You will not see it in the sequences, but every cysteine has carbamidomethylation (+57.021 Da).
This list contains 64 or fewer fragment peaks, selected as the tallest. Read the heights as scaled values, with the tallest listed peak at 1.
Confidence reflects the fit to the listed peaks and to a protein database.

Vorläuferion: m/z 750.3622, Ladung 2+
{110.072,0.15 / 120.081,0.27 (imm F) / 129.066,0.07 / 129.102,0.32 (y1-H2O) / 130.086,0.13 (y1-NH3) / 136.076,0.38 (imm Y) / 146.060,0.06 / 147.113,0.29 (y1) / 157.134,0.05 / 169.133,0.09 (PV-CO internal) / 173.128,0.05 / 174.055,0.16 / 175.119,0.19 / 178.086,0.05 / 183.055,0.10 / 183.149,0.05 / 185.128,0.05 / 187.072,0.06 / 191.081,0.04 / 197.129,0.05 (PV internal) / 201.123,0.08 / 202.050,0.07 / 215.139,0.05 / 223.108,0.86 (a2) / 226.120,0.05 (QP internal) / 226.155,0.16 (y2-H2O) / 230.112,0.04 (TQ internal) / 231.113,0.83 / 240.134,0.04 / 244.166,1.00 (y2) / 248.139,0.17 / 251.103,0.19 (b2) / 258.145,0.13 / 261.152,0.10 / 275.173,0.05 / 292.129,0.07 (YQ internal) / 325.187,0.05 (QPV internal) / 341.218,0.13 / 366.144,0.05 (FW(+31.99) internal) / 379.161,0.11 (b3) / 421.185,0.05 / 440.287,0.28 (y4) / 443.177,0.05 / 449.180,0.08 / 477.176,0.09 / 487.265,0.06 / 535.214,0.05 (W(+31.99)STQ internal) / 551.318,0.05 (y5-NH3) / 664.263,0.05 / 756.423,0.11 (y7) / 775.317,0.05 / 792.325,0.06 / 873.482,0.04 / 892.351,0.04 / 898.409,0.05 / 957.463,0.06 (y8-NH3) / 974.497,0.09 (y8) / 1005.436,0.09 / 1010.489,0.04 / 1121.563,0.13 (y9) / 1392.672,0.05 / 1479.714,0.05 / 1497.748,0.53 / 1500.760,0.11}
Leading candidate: SYQFW(+31.99)STQPVPK - 90%
Modifications: dioxidation on W5
Precursor mass error: +0.4 ppm
Intensity explained: 53%
Bond coverage: 7 of 11
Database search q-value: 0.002
Protein: Glycylpeptide N-tetradecanoyltransferase (LOC118279516, A0A2H1WVX7)
Order taken from the database: S1-Y2, S6-Q8, P9-V10

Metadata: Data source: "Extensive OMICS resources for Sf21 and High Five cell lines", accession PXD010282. The study covers Spodoptera frugiperda and Trichoplusia ni. Sample conditions: strain: Sf21; material: cells; extract: tryptic peptides, high pH reversed-phase prefractionated; method: MaxQuant Andromeda peak list, HCD FTMS. Proteolysis: trypsin. Peaks come from MaxQuant's processed lists, in which most multiply charged fragments are given as 1+.